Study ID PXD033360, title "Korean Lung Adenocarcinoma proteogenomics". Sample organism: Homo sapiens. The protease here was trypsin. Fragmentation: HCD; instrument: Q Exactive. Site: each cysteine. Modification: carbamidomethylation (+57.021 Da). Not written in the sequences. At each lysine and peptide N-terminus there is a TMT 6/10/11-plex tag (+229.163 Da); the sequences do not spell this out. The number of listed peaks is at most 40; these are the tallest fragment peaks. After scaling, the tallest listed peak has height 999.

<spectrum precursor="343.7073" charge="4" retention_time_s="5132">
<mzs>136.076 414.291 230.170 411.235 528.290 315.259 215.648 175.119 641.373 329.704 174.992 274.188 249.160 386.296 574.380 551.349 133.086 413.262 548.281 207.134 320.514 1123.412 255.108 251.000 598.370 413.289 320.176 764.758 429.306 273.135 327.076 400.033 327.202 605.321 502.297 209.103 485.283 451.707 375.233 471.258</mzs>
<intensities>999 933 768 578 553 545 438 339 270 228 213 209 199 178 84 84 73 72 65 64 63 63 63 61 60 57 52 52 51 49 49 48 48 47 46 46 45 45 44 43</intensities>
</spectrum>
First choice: LAHYIDRVR (99%)
Modifications: only the fixed ones; Elemental formula: C59[13C]4H103N18[15N]O15; Explained intensity: 81%; Bond coverage: 6 of 8; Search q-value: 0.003; Taxon: Homo sapiens
Peaks accounted for: Imm-Y 136.076, y(1) 175.119, y(3)-NH3++ 207.134, int(AH) 209.103, y(3)++ 215.648, intact tag 230.170, y(2) 274.188, a(1) 315.259, y(7)+++ 320.176, y(5)++ 329.704, a(2) 386.296, y(6)++ 411.235, y(3)-NH3 413.262, b(2) 414.291, y(4)-NH3 528.290, int(YIDR) 548.281, b(3) 551.349, y(5)-NH3 641.373